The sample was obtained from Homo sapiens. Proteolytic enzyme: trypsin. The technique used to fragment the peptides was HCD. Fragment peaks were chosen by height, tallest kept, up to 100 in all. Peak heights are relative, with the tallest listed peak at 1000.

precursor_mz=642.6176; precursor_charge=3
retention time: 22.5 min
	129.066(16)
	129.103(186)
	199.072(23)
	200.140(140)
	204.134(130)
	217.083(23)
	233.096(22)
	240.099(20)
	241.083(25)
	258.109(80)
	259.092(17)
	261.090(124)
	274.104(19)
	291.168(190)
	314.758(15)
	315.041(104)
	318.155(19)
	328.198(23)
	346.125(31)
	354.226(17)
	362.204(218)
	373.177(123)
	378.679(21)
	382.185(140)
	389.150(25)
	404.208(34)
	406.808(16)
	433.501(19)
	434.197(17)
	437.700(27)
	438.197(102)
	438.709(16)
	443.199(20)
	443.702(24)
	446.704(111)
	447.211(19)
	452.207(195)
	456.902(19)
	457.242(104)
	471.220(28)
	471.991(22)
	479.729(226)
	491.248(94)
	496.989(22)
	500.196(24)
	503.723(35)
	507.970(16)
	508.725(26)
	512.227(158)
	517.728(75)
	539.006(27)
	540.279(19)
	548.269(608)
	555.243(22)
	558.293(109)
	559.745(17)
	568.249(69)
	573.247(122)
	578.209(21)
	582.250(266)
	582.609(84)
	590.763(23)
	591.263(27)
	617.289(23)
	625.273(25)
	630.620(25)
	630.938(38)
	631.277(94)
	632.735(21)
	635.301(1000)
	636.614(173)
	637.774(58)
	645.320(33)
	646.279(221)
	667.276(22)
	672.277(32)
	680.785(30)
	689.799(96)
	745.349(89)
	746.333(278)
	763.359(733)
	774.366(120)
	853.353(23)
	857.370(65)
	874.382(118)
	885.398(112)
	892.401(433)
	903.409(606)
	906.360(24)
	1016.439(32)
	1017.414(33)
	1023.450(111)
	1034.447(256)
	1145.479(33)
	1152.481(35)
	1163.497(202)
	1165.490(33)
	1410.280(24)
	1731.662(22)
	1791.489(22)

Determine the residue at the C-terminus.
K, lysine.

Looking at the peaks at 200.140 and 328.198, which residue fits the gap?
Subtraction gives 128.058, which matches the residue mass of glutamine (Q) (128.059).

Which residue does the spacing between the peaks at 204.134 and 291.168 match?
That is a gap of 87.034, so it matches serine (S) (residue mass 87.032).

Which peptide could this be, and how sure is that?
AKQETSEEMEQSGEASGK
Confidence: 99%

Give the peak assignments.
y1-H2O: 129.103
internal SE-H2O: 199.072
b2: 200.140
y2: 204.134
internal SE: 217.083
internal EM-CO: 233.096
internal QE-H2O: 240.099
internal EE-H2O: 241.083
internal QE: 258.109
internal EE: 259.092
internal EM: 261.090
internal SGE: 274.104
y3: 291.168
y7²⁺: 318.155
b3: 328.198
internal SEE: 346.125
y4: 362.204
y8-H2O²⁺: 373.177
b7-H2O²⁺: 378.679
y8²⁺: 382.185
internal MEQ: 389.150
y9-H2O²⁺: 437.700
y9-NH3²⁺: 438.197
b8-H2O²⁺: 443.199
y9²⁺: 446.704
b8²⁺: 452.207
b4: 457.242
y5: 491.248
b9-H2O²⁺: 508.725
y10²⁺: 512.227
b9²⁺: 517.728
b5-H2O: 540.279
y6: 548.269
b5: 558.293
b10-H2O²⁺: 573.247
b10²⁺: 582.250
y7-H2O: 617.289
y7: 635.301
parent-H2O³⁺: 636.614
b6: 645.320
b11²⁺: 646.279
b12-H2O²⁺: 680.785
b12²⁺: 689.799
y8-H2O: 745.349
y8-NH3: 746.333
y8: 763.359
b7: 774.366
b16-NH3²⁺: 853.353
b8-H2O: 885.398
y9: 892.401
b8: 903.409
b9-H2O: 1016.439
b9-NH3: 1017.414
y10: 1023.450
b9: 1034.447
b10-H2O: 1145.479
y11: 1152.481
b10: 1163.497

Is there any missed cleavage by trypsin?
1; cleavage was missed after K2.